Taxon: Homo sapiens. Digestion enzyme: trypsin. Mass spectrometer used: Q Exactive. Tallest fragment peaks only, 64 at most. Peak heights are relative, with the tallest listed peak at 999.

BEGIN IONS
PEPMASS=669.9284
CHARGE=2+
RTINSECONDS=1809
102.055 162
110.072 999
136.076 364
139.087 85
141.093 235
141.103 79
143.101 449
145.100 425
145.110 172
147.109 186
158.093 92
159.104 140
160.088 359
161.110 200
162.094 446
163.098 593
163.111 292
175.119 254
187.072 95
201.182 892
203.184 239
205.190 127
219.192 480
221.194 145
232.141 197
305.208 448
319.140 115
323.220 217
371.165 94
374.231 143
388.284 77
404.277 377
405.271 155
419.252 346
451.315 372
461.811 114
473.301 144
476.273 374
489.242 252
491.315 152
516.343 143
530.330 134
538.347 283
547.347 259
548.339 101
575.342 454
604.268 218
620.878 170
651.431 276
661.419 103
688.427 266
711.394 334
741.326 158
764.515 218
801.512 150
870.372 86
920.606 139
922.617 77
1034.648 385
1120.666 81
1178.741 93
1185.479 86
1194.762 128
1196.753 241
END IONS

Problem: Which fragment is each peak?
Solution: 451.315: y1 +K(itraq8) | 538.347: y2 +S | 651.431: y3 +L | 764.515: y4 +I | 920.606: y6 +GV | 419.252: b1 +(itraq8)-N | 476.273: b2 +G | 575.342: b3 +V | 688.427: b4 +I | 801.512: b5 +L | 547.347: a3 | 661.419: precursor-17^2 | 305.208: tag ion

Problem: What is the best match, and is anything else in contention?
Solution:
#1 (itraq8)-NGVILSK(itraq8), near certain

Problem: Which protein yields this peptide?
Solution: Transgelin (TAGLN, Q01995), residues 58 to 64.

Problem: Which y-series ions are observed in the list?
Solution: y1, y2, y3, y4 and y6.